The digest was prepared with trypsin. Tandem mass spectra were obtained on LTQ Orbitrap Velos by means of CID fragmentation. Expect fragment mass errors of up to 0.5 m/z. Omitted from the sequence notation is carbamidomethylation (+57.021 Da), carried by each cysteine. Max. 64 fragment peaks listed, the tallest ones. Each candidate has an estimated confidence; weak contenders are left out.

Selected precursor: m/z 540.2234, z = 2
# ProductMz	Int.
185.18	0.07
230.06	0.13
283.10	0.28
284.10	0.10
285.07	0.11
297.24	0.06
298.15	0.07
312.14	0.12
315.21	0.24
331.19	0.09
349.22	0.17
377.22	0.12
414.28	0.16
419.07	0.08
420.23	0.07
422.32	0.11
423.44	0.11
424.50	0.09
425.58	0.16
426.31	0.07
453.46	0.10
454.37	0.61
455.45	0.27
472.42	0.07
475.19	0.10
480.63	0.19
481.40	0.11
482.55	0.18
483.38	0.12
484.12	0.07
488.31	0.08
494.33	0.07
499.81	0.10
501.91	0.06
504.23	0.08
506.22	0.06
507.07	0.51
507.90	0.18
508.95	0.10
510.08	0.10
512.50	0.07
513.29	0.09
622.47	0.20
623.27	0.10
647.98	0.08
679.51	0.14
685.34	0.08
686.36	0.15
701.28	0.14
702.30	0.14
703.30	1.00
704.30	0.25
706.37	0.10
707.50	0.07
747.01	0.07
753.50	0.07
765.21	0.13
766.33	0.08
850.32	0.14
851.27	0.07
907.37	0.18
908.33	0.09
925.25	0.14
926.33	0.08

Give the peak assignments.
y2 (315.21), y3 (414.28), y5 (703.30), y6 (850.32), y7 (907.37), y7^2+ (454.37), b3 (230.06), b4 (377.22), b7 (765.21), b8 (925.25), y2-H2O (297.24), y2-NH3 (298.15), y5 isotope (704.30), b7 isotope (766.33), y6 isotope (851.27), y7 isotope (908.33), b8 isotope (926.33)

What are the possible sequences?
DGGFCEVCK[Label:13C(6)15N(2)], 99%

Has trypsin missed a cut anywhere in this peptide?
No.

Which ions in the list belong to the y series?
y2, y3, y5, y6 and y7.

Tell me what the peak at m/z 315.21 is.
The peak at m/z 315.21 belongs to y2, i.e. the last 2 residues (CK), charge 1+.